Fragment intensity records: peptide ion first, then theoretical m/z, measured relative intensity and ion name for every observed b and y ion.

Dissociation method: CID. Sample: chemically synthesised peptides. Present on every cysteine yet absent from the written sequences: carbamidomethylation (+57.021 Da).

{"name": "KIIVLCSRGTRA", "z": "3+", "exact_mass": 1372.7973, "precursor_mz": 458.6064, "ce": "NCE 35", "mz_values": [174.106,178.139,242.186,246.156,280.667,284.215,324.183,347.204,355.270,364.230,404.198,404.225,407.746,454.339,460.740,485.797,510.274,514.308,560.326,564.832,566.816,567.423,623.358,642.882,647.358,727.453,807.389,814.486,920.473,970.587,1019.542,1027.608], "intensity_values": [0.01,0.01,0.03,0.01,0.01,0.01,0.01,0.01,0.02,0.01,0.04,0.04,0.01,0.01,0.01,0.01,0.31,0.01,0.01,0.01,1.00,0.68,0.71,0.06,0.01,0.01,0.01,0.01,0.01,0.01,0.01,0.01], "label": ["y3++","b3++","b2","y2","y5++","b5++","y6++","y3","b3","b6++","y7++","y4","b7++","b4","y8++","b8++","y9++","b9++","y5","b10++","y10++","b5","y11++","b11++","y6","b6","y7","b7","y8","b8","y9","b9"]}

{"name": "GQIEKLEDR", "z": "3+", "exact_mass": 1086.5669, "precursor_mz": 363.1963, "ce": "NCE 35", "mz_values": [175.119,186.087,210.098,266.640,278.658,290.146,299.171,330.687,335.200,395.209,399.721,419.188,428.214,451.751,457.235,515.780,532.273,556.309,660.367,669.393], "intensity_values": [0.01,0.31,0.01,0.01,0.01,0.03,0.07,0.03,0.01,0.32,0.01,0.04,0.01,1.00,0.01,0.01,0.01,0.01,0.01,0.01], "label": ["y1","b2","y3++","y4++","b5++","y2","b3","y5++","b6++","y6++","b7++","y3","b4","y7++","b8++","y8++","y4","b5","y5","b6"]}

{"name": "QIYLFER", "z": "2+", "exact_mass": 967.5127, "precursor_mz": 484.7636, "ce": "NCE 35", "mz_values": [175.119,242.150,282.661,304.162,364.192,405.213,420.734,451.230,518.297,564.314,665.366,727.377,794.408,840.461], "intensity_values": [0.05,0.08,0.01,0.39,0.23,0.02,0.01,1.00,0.02,0.26,0.01,0.37,0.01,0.01], "label": ["y1","b2","y4++","y2","y5++","b3","y6++","y3","b4","y4","b5","y5","b6","y6"]}

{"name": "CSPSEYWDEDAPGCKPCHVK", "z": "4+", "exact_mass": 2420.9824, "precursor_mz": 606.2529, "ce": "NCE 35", "mz_values": [181.762,214.113,246.181,248.070,256.811,272.139,310.155,329.162,345.123,361.513,383.240,385.192,423.534,432.155,466.548,493.239,504.891,541.765,543.271,561.197,566.917,577.284,621.271,634.797,640.324,664.286,693.296,699.319,724.261,725.647,726.277,754.658,756.832,759.300,768.419,849.872,910.340,928.449,931.403,940.367,985.471,995.925,1025.367,1039.441,1087.967,1131.483,1154.410,1269.436,1340.474], "intensity_values": [0.01,0.01,0.01,0.02,0.01,0.04,0.01,0.01,0.01,0.06,0.01,0.02,0.01,0.04,0.06,0.05,0.24,0.88,0.27,0.41,0.45,0.30,0.09,0.49,0.01,0.03,0.01,0.52,0.53,0.27,0.16,0.13,1.00,0.05,0.01,0.05,0.15,0.01,0.01,0.01,0.01,0.01,0.04,0.01,0.01,0.01,0.01,0.02,0.01], "label": ["y4+++","y5+++","y2","b2","y6+++","y4++","y7+++","y8+++","b3","y9+++","y3","y10+++","y11+++","b4","y12+++","y8++","y13+++","y9++","y4","b5","y14+++","y10++","y15+++","y11++","y5","y16+++","y17+++","y12++","b6","y18+++","b18+++","y19+++","y13++","b19+++","y6","y14++","b7","y7","y15++","b16++","y8","y16++","b8","y17++","y18++","y19++","b9","b10","b11"]}